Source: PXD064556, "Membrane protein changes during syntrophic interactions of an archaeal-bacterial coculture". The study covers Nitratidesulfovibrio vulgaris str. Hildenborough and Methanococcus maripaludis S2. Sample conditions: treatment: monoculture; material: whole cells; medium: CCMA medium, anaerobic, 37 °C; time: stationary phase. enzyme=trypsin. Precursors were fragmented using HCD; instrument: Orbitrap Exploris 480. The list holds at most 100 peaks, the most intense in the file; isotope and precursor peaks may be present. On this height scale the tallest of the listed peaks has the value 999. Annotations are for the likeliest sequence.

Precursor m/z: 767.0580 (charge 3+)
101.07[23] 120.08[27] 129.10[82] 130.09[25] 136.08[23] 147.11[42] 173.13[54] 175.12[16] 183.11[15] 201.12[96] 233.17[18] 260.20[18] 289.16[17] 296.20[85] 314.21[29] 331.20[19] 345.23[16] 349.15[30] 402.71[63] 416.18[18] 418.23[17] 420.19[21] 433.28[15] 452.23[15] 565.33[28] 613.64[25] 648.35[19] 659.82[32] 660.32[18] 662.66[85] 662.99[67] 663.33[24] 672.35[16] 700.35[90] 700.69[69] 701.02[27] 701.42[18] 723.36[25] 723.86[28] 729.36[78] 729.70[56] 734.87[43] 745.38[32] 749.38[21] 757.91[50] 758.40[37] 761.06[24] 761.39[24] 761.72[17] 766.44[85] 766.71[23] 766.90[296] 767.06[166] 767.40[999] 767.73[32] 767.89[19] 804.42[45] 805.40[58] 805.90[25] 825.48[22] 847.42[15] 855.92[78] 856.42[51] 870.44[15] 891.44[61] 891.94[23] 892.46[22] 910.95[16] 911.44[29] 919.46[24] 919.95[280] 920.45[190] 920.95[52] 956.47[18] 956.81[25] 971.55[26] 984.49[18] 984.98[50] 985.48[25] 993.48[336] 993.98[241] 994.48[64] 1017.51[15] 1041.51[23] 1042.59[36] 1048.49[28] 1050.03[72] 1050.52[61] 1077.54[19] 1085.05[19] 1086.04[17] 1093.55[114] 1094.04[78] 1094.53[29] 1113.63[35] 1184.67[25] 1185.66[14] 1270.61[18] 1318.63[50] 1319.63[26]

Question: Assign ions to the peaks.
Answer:
* 147.11 = y1 +K
* 331.20 = y3 +PS
* 418.23 = y4 +S
* 804.42 = y7 +TRE
* 402.71 = y7²⁺
* 1048.49 = y9 +ED
* 1318.63 = y12 +GNV
* 659.82 = y12²⁺
* 723.86 = y13²⁺ +K
* 805.40 = y14²⁺ +Y
* 855.92 = y15²⁺ +T
* 891.44 = y16²⁺ +A
* 919.95 = y17²⁺ +G
* 993.48 = y18²⁺ +F
* 662.66 = y18³⁺
* 1050.03 = y19²⁺ +I
* 700.35 = y19³⁺
* 1093.55 = y20²⁺ +S
* 729.36 = y20³⁺
* 201.12 = b2 +IS
* 314.21 = b3 +I
* 984.98 = b18²⁺
* 129.10 = y1-H2O
* 130.09 = y1-NH3
* 911.44 = y17-NH3²⁺
* 984.49 = y18-H2O²⁺
* 1041.51 = y19-NH3²⁺
* 183.11 = b2-H2O
* 296.20 = b3-H2O
* 173.13 = a2
* 761.06 = precursor-H2O³⁺
* 767.06 = precursor³⁺
* 120.08 = imm F
* 136.08 = imm Y
* 660.32 = y12²⁺ iso1
* 662.99 = y18³⁺ iso1
* 663.33 = y18³⁺ iso2
* 700.69 = y19³⁺ iso1
* 729.70 = y20³⁺ iso1
* 805.90 = y14²⁺ iso1
* 856.42 = y15²⁺ iso1
* 891.94 = y16²⁺ iso1
* 920.45 = y17²⁺ iso1
* 920.95 = y17²⁺ iso2
* 985.48 = b18²⁺ iso1
* 993.98 = y18²⁺ iso1
* 994.48 = y18²⁺ iso2
* 1319.63 = y12 iso1

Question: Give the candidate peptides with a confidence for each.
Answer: ISIFGATYKGNVEDTRESPSK (near certain)